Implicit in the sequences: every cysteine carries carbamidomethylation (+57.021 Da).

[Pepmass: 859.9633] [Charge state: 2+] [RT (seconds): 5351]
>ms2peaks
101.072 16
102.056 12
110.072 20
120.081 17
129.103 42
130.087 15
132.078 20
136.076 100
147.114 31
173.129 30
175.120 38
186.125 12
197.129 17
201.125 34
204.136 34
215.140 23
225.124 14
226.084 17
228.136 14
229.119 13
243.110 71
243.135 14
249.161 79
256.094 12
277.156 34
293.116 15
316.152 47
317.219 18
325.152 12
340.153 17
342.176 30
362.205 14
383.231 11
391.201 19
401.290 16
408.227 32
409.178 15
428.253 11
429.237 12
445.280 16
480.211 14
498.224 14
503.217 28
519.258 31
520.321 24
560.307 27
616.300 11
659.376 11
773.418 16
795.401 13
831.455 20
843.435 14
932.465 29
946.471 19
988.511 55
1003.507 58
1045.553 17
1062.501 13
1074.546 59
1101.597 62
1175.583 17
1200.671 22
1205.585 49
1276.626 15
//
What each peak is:
101.07: imm. Q
129.10: y1-H2O
130.09: y1-NH3
136.08: imm. Y
147.11: y1
186.13: y2-H2O
204.14: y2
249.16: a2
277.16: b2
317.22: y3
391.20: b3
428.25: y4-NH3
445.28: y4
519.26: b4
560.31: y5
659.38: y6
773.42: y7
988.51: y9
1101.60: y10
1200.67: y11
Plausible peptides:
1) YINQVLSQNVDQLGK (very high)
Chemical formula: C75H123N21O25; Calculated mass: 1717.8999 Da; Share of listed intensity explained: 39%; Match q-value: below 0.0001; Protein: T-complex protein 1 subunit alpha (TCP1, Q59QB7); Observed mass: 1717.912 Da; Order not fixed by the main ion series: Y1-I2, S7-Q8

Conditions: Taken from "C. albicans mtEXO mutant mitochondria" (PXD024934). The specimen is from Candida albicans. Recorded for this sample: material: isolated mitochondria; extract: FASP trypsin digest. Protease used: trypsin. Run on LTQ Orbitrap Elite, fragmented with HCD.